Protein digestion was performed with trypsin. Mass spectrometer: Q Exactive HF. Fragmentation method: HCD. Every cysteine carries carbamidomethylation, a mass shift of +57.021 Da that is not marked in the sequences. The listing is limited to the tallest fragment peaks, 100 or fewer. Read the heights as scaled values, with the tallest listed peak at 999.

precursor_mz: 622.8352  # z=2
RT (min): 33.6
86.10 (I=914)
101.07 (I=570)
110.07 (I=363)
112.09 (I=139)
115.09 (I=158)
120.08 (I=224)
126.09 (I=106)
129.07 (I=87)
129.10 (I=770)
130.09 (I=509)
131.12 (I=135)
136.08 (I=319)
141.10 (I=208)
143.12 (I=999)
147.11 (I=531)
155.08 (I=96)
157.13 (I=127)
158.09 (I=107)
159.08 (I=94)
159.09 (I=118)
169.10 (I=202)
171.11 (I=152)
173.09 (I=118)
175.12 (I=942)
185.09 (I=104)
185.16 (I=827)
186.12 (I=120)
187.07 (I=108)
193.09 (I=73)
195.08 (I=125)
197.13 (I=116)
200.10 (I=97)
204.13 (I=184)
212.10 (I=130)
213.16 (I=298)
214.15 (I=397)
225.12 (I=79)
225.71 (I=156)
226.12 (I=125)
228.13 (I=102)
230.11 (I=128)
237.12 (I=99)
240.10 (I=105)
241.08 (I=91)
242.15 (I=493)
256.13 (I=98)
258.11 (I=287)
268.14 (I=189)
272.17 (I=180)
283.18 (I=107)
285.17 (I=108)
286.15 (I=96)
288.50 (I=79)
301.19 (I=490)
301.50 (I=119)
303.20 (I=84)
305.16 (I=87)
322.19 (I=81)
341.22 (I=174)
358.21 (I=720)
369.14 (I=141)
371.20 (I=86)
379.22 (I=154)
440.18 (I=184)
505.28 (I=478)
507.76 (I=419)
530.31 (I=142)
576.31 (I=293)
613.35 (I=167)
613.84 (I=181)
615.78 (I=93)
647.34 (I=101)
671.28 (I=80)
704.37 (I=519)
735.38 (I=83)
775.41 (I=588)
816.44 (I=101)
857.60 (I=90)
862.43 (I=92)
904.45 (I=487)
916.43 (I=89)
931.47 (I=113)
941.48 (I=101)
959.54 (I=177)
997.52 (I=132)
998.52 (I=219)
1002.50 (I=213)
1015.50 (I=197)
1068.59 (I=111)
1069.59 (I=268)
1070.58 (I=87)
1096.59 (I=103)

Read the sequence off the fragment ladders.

The uncharged mass of the precursor at m/z 622.8352 (2+) is 1243.656 Da.

y series, read from the C-terminus, beginning at water plus a proton (19.018):
y1 147.11: +128.09 = K
y2 204.13: +57.02 = G
y3 301.19: +97.06 = P
y4 358.21: +57.02 = G
y5 505.28: +147.07 = F
y6 576.31: +71.03 = A
y7 647.34: +71.03 = A
y8 704.37: +57.03 = G
y9 775.41: +71.04 = A
y10 904.45: +129.04 = E
Taking the last y ion from MH+ leaves 340.21 = an unassigned stretch

The b series goes from the N-terminus, and its starting value is a proton (1.007):
b2 213.16: +212.15 = a gap that fits L/I + V (order open)
b3 341.22: +128.06 = Q

Reading, N- to C-terminus: <212.15>QEAGAAFGPGK (unresolved stretches are given as masses).

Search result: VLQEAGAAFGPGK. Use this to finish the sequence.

VL weighs 212.152, for the gap of 212.15.
Its calculated mass is 1243.656 Da, and the precursor gives 1243.656.

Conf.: 99%
Peak assignments: 86.10 is Imm-L/I, 101.07 is Imm-Q, 120.08 is Imm-F, 129.10 is y1-H2O, 130.09 is y1-NH3, 147.11 is y1, 185.16 is a2, 186.12 is y2-H2O, 200.10 is internal AGA, 204.13 is y2, 212.10 is internal GPG, 213.16 is b2, 240.10 is internal EAG-H2O, 258.11 is internal EAG, 283.18 is y3-H2O, 301.19 is y3, 341.22 is b3, 358.21 is y4, 505.28 is y5, 507.76 is y11-H2O^2, 576.31 is y6, 647.34 is y7, 704.37 is y8, 775.41 is y9, 904.45 is y10